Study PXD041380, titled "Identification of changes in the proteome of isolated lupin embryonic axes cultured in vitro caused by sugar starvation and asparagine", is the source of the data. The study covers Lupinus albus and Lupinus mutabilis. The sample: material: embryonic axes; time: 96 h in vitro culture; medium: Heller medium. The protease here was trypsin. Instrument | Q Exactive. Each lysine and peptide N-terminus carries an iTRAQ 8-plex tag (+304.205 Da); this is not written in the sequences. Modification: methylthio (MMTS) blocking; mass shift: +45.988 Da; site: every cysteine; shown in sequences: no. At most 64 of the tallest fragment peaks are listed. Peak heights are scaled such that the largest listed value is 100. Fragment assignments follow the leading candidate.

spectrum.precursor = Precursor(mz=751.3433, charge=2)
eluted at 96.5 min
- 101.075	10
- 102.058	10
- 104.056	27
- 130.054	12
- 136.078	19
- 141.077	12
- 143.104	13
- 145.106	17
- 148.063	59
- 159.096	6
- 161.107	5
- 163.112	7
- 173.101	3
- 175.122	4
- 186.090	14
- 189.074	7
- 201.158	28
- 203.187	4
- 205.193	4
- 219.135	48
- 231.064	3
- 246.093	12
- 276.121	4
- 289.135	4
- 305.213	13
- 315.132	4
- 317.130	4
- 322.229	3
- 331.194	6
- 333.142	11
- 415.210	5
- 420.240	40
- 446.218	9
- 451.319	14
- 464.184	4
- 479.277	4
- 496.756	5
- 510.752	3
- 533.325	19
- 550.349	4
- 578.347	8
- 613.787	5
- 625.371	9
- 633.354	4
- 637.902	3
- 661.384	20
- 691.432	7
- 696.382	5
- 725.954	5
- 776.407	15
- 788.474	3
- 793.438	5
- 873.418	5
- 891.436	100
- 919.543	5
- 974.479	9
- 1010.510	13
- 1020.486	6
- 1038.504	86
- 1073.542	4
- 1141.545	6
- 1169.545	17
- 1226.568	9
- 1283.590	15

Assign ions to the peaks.
148.063 → y1
276.121 → y3
333.142 → y4
464.184 → y5
420.240 → b1
533.325 → b2
661.384 → b3
776.407 → b4
891.436 → b5
1038.504 → b6
1169.545 → b7
1226.568 → b8
1283.590 → b9
315.132 → y4-H2O
873.418 → b5-H2O
1020.486 → b6-H2O
1010.510 → a6
1141.545 → a7
231.064 → int. DD
246.093 → int. MGG
317.130 → int. MGGA
305.213 → whole tag

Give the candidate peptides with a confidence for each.
DLQDDFMGGAE
Estimated confidence: 0.99
Could also be: none close

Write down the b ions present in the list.
b1, b2, b3, b4, b5, b6, b7, b8 and b9.

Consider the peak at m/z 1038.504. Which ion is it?
The peak at m/z 1038.504 belongs to b6, i.e. the first 6 residues (DLQDDF), charge 1+.

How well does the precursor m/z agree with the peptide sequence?
By calculation the m/z is 751.3427, which means an error of +0.7 ppm.